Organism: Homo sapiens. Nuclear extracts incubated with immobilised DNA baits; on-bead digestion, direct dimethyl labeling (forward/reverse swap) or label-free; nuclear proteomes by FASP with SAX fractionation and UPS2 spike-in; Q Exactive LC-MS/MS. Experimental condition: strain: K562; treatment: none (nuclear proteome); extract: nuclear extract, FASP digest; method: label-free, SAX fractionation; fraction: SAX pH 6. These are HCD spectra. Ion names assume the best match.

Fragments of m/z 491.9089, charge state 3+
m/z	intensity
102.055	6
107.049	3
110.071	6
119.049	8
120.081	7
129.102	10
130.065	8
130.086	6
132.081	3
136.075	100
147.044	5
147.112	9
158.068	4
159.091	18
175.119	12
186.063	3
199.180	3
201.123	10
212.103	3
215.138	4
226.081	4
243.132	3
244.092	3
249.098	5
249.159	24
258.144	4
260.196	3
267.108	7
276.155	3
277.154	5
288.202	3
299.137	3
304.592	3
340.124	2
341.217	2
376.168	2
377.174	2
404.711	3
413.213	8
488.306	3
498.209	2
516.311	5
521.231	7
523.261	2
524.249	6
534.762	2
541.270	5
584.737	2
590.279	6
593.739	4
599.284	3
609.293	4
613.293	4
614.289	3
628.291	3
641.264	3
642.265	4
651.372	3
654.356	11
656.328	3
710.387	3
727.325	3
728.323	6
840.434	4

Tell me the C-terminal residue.
Lysine, symbol K.

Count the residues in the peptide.
It contains 11 residues.

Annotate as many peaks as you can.
147.112,y1 +K
276.155,y2 +E
413.213,y3 +H
541.270,y4 +Q
654.356,y5 +L
840.434,y6 +W
534.762,y8^2+ +NN
599.284,y9^2+ +E
277.154,b2 +YL
129.102,y1-H2O
130.086,y1-NH3
258.144,y2-H2O
523.261,y4-H2O
524.249,y4-NH3
590.279,y9-H2O^2+
249.159,a2
215.138,int LE-CO
226.081,int EN-H2O
243.132,int LE
244.092,int EN
249.098,int HE-H2O
267.108,int HE
102.055,imm. E
110.071,imm. H
136.075,imm. Y
159.091,imm. W

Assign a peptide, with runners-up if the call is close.
YLENNWLQHEK
Certainty: 0.99